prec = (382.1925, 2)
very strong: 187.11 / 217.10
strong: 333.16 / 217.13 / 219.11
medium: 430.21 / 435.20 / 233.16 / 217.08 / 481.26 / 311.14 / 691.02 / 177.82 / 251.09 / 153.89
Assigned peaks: y2 187.11, b2 219.11, b3 333.16, b4 430.21
Possible peptides:
1) FANPFPA (0.95)
Chemical formula: C38H50N8O9; Calculated mass: 762.3701 Da; Precursor mass error: +0.5 ppm; Protein: Propionyl-CoA carboxylase beta chain, mitochondrial (PCCB, P05166); Location: 490-496; Organism: Homo sapiens; Termini: one end was not made by the enzyme; Stretches of unproven order: F1-A2, P6-A7

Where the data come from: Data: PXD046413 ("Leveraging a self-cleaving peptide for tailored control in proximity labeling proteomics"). Organism(s): Homo sapiens. Sample conditions: material: cells; extract: streptavidin pull-down of biotinylated proteins. Peptides were produced with trypsin as the protease. These spectra were measured on Q Exactive HF. Fragments with a clear isotope pattern were recalculated as singly charged ions.